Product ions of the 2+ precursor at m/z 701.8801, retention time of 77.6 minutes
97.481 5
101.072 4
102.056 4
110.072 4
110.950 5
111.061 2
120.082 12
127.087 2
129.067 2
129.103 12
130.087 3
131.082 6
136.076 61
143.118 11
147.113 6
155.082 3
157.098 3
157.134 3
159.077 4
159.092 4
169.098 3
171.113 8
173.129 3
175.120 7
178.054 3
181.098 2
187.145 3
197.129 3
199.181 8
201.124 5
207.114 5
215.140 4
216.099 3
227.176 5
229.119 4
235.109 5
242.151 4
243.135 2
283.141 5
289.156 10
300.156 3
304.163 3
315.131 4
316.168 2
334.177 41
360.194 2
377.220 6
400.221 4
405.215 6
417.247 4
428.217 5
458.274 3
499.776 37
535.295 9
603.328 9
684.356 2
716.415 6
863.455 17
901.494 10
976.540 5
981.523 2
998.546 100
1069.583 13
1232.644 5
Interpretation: GLYAPGQLWLER
P(correct): 99%
Elemental formula: C66H99N17O17
Theoretical neutral mass: 1401.7405 Da
Precursor error: +3.7 ppm
Share of listed intensity explained: 71%
Cleavages seen: 9 of 11
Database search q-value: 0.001
Measured neutral mass: 1401.746 Da
Order not fixed by the main ion series: G1-L2, G6-Q7
Assignments:
175.120  y1
304.163  y2
417.247  y3
603.328  y4
716.415  y5
901.494  y7
998.546  y8
499.776  y8++
1069.583  y9
535.295  y9++
1232.644  y10
171.113  b2
334.177  b3
405.215  b4
400.221  y3-NH3
981.523  y8-NH3
316.168  b3-H2O
143.118  a2
377.220  a4
127.087  int. PG-CO
155.082  int. PG
169.098  int. AP
207.114  int. YA-CO
215.140  int. LE-CO
235.109  int. YA
242.151  int. QL
243.135  int. LE
283.141  int. PGQ
101.072  Imm-Q
102.056  Imm-E
136.076  Imm-Y
159.092  Imm-W

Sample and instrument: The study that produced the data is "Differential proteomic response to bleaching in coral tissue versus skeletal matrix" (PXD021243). Recorded for this sample: organism: Montipora capitata; material: skeletal matrix; treatment: non-bleached. The digestion used trypsin. Fragmentation: HCD; instrument: Q Exactive.